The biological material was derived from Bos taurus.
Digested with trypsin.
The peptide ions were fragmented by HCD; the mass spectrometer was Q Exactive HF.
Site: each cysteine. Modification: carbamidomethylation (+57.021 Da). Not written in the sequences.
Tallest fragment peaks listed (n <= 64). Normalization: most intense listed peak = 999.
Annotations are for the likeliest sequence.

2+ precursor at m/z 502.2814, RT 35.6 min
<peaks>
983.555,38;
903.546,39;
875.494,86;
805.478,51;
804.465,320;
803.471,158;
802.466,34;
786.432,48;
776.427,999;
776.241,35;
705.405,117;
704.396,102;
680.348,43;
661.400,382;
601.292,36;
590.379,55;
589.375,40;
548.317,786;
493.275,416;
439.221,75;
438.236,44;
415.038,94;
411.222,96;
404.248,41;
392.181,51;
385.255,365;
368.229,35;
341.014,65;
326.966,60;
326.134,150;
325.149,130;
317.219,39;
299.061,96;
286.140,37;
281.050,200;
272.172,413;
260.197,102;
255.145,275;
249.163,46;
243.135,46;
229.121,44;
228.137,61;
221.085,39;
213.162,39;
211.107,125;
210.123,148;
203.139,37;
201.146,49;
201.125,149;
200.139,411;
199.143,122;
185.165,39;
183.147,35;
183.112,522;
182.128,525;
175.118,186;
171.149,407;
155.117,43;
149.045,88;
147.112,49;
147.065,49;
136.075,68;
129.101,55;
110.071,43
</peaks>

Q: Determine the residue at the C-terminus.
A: Arginine (R)

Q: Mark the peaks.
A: y6 776.43, y4 548.32, parent-H2O++ 493.28, y2 272.17, a2 200.14, y5 661.40, y3 385.26, y2-NH3 255.15, y1 175.12, b3-NH3 326.13, b2-H2O 210.12, b3-H2O 325.15, b2-NH3 211.11, y7 875.49, b4-NH3 439.22, imm. Y 136.08, b2 228.14, internal DLY 392.18, b4-H2O 438.24, b5-H2O 601.29, y3-NH3 368.23

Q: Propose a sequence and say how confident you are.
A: QVDLYLPR
Match confidence: 0.99

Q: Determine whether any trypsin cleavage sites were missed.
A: The peptide contains none.

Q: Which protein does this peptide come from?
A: Serpin domain-containing protein (LOC100337223, A0AAA9S3X6), residues 280 to 287 (not unique: other genes encoding it, 2).